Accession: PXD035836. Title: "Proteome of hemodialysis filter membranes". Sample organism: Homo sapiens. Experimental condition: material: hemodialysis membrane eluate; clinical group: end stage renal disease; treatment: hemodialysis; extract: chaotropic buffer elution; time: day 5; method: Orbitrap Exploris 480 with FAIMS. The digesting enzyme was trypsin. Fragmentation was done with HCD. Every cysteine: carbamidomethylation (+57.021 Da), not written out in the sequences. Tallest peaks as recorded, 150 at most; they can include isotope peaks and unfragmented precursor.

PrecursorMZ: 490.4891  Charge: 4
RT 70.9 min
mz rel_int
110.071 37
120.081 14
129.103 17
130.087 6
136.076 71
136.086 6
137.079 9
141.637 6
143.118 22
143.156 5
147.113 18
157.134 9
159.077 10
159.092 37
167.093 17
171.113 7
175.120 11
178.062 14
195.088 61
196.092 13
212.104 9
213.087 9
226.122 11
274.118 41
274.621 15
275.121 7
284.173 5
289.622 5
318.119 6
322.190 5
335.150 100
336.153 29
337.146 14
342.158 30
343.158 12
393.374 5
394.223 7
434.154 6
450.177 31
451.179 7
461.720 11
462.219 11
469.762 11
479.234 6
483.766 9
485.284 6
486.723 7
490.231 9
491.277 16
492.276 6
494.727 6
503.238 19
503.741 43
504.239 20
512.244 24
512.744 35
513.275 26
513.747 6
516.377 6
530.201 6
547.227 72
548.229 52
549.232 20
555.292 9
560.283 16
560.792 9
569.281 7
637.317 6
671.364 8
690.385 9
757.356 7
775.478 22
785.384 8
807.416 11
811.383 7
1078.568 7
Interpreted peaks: 335.150 (y2) | 547.227 (y4) | 136.076 (immonium Y) | 195.088 (b2) | 548.229 (y4+i) | 274.118 (y4²⁺) | 159.092 (immonium W) | 110.071 (immonium H) | 450.177 (y3) | 342.158 (b3) | 336.153 (y2+i) | 512.244 (b9²⁺) | 549.232 (y4+2i) | 503.238 (b9-H2O²⁺) | 167.093 (a2) | 274.621 (y4²⁺+i) | 120.081 (immonium F) | 196.092 (b2+i) | 343.158 (b3+i) | 462.219 (b8²⁺+i) | 175.120 (y1) | 461.720 (b8²⁺) | 137.079 (immonium Y+i) | 213.087 (int. PD) | 785.384 (b7) | 275.121 (y4²⁺+2i) | 451.179 (y3+i) | 530.201 (y4-NH3) | 318.119 (y2-NH3)
Rank 1: GHFLSGWHTIYLPDCR 0.99
Modifications: only the fixed ones
Monoisotopic mass: 1957.9257 Da
Cleavages seen: 9 of 15
Protein match: Ficolin-2 (FCN2, Q15485)
Position in protein: 112-127
Species: Homo sapiens
Measured neutral mass: 1957.927 Da